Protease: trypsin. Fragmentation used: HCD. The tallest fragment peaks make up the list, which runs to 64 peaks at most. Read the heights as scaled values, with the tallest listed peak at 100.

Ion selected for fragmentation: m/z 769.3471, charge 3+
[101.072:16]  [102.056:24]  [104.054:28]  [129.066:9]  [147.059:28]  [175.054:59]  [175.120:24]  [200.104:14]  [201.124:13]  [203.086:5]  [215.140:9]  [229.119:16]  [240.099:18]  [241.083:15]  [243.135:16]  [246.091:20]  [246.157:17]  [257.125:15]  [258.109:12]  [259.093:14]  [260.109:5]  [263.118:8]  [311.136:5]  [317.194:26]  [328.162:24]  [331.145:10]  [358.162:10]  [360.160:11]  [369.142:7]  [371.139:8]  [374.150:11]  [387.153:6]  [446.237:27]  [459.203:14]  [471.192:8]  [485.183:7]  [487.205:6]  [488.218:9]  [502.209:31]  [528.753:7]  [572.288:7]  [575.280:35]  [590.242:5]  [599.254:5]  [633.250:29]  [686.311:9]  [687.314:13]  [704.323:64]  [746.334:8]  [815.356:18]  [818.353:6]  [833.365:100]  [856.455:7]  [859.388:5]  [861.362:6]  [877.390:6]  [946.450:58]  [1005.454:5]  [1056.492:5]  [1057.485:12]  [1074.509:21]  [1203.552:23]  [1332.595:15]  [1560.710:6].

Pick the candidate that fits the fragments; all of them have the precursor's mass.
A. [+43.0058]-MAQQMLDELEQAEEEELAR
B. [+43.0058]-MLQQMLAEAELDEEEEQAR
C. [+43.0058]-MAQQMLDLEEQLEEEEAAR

C: [+43.0058]-MAQQMLDLEEQLEEEEAAR.

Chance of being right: 0.99
Marked peaks:
833.365 → y7
704.323 → y6
175.054 → b1
946.450 → y8
575.280 → y5
502.209 → b4
633.250 → b5
104.054 → imm. M
147.059 → a1
446.237 → y4
317.194 → y3
102.056 → imm. E
328.162 → internal AQQ
175.120 → y1
1203.552 → y10
1074.509 → y9
246.091 → b2
240.099 → internal EQ-H2O
815.356 → y7-H2O
246.157 → y2
243.135 → internal LE
101.072 → imm. Q
229.119 → internal LD
257.125 → internal QQ
1332.595 → y11
241.083 → internal EE-H2O
259.093 → internal EE
459.203 → internal AQQM
200.104 → internal AQ
201.124 → internal LD-CO
1057.485 → y9-NH3
258.109 → internal EQ
360.160 → internal MLD
374.150 → b3
358.162 → internal DLE
686.311 → y6-H2O
488.218 → internal QMLD
215.140 → internal LE-CO
746.334 → b6
528.753 → y9-H2O(2+)
369.142 → internal EEQ-H2O
485.183 → b4-NH3
1560.710 → y13
487.205 → internal DLEE
387.153 → internal EEQ
861.362 → b7
1056.492 → y9-H2O
260.109 → internal QM